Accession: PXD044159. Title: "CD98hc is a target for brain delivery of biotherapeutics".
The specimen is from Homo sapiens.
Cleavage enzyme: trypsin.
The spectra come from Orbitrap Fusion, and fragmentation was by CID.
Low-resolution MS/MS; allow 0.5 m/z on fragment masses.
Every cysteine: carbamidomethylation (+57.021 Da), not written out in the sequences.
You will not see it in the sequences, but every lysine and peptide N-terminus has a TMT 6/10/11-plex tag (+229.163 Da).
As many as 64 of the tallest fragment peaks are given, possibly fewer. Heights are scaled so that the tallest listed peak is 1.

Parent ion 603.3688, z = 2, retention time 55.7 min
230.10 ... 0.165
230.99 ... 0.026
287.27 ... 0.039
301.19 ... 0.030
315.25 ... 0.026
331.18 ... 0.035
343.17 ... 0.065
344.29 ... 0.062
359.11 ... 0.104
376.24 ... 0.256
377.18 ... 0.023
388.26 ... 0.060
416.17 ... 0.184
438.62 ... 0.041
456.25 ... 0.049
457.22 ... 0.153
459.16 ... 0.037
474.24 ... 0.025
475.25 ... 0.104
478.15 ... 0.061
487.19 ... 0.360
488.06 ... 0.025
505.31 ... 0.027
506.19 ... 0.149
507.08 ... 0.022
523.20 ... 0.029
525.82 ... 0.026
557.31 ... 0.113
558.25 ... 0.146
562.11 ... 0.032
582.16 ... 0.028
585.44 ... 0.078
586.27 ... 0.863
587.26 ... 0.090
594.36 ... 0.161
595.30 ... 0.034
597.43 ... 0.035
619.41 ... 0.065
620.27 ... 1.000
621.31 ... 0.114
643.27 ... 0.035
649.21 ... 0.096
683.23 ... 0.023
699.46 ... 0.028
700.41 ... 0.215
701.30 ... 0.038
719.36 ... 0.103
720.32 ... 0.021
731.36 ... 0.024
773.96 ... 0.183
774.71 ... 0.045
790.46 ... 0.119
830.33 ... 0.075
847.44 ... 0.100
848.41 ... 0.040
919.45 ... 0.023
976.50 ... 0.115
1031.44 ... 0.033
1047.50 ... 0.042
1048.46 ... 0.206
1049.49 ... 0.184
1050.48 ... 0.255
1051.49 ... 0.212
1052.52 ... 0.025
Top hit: GEAVPFK
Match confidence: high
Competing matches: none
Molecular formula: C51[13C]8H94N10[15N]2O14 | Theoretical neutral mass: 1204.7222 Da | Cleavages seen: 6 of 6 | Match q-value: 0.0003 | Species: Homo sapiens | Neutral mass: 1204.723 Da | Stretches of unproven order: none
Explained peaks: 376.24 is y1, 523.20 is y2, 620.27 is y3, 719.36 is y4, 790.46 is y5, 919.45 is y6, 287.27 is b1, 416.17 is b2, 487.19 is b3, 586.27 is b4, 683.23 is b5, 830.33 is b6, 359.11 is y1-NH3, 505.31 is y2-H2O, 506.19 is y2-NH3, 388.26 is a2, 459.16 is a3, 558.25 is a4, 594.36 is precursor-H2O^2, 377.18 is y1 13C, 488.06 is b3 13C, 507.08 is y2-NH3 13C, 587.26 is b4 13C, 621.31 is y3 13C, 720.32 is y4 13C